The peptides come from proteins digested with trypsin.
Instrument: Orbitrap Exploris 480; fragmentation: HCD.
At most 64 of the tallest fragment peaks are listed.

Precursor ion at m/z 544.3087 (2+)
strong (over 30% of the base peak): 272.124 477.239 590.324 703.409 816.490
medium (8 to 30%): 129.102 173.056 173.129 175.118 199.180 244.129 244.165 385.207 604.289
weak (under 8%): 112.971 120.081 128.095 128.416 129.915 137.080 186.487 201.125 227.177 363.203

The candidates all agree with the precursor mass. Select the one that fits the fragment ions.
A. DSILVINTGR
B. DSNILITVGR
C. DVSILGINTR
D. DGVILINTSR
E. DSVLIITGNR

Pick D, DGVILINTSR.

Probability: 0.99
Peak labels:
173.056 b2
175.118 y1
199.180 internal IL-CO
227.177 internal IL
244.129 a3
272.124 b3
363.203 y3
385.207 b4
477.239 y4
590.324 y5
703.409 y6
816.490 y7